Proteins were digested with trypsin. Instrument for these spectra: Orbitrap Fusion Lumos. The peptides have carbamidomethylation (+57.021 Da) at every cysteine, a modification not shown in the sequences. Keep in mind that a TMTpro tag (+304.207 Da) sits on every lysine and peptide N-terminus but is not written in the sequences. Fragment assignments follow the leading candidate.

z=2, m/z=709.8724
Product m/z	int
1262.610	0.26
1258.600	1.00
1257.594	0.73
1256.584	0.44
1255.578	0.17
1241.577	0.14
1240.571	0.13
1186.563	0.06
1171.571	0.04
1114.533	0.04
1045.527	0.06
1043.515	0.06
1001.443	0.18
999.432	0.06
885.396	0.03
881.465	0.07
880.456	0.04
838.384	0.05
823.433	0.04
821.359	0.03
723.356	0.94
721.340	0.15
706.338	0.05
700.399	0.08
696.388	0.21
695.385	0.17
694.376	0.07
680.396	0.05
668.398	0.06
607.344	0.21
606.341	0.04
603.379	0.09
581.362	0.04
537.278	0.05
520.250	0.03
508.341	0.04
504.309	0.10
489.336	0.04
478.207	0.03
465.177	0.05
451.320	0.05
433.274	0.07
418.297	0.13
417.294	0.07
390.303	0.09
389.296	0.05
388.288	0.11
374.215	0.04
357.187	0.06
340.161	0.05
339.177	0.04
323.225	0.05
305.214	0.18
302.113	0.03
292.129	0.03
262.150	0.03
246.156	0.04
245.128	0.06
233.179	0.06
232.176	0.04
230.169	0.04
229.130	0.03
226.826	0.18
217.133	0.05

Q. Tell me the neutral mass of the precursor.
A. That works out to 1417.730 Da: (m/z − 1.00728) × 2.

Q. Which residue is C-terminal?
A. R = arginine.

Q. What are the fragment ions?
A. y2 246.16; y3 374.22; y4 537.28; y5 723.36; y6 838.38; y7 1001.44; b1 418.30; b2 581.36; b3 696.39; b5 1045.53; y2-17 229.13; y3-17 357.19; y4-17 520.25; y6-17 821.36; a1 390.30; a3 668.40; internal YDW 465.18; internal WYQ 478.21; intact tag 305.21

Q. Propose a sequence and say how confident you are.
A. IYDWYQAR, probability 99%

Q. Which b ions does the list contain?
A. b1, b2, b3 and b5.

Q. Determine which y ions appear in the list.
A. y2, y3, y4, y5, y6 and y7.